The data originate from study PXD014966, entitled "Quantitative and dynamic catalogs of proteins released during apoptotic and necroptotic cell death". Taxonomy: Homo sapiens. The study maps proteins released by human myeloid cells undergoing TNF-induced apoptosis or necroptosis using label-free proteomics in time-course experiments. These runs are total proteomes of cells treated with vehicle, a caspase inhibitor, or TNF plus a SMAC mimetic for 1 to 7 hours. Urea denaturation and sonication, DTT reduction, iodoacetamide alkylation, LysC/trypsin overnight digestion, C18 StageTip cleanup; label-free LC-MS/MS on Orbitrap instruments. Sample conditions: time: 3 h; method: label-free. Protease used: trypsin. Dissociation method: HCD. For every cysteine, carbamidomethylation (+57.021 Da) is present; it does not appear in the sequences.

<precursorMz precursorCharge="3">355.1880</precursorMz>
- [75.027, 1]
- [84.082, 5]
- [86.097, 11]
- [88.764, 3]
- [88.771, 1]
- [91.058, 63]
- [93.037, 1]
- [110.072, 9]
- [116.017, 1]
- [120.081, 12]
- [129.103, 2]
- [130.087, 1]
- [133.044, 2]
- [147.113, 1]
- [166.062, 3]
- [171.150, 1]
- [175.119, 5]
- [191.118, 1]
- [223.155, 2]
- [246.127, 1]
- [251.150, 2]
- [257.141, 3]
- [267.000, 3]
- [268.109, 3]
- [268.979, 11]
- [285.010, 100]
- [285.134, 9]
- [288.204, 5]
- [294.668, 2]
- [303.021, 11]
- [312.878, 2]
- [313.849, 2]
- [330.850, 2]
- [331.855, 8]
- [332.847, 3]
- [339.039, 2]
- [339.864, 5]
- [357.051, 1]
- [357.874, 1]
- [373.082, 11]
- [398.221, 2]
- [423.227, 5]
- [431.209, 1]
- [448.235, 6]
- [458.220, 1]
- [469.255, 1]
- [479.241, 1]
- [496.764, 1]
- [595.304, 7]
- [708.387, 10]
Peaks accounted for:
- y1, 175.119
- y2, 288.204
- y3, 448.235
- y4, 595.304
- y5, 708.387
- y6(2+), 423.227
- y7(2+), 496.764
- b4, 469.255
- y3-17, 431.209
- a2, 191.118
- internal FHL, 398.221
- imm L/I, 86.097
- imm H, 110.072
- imm F, 120.081
- imm C(cam), 133.044
Top hit: AFHLFCLR
Confidence: 0.99
Runners-up: none
Modifications: only the fixed ones; Elemental formula: C50H74N14O10S; Calculated mass: 1062.5433 Da; Mass error: -1.1 ppm; Backbone bonds with an ion: 7 of 7; Organism: Homo sapiens; Neutral mass: 1062.542 Da; Residues whose order the peaks leave open: none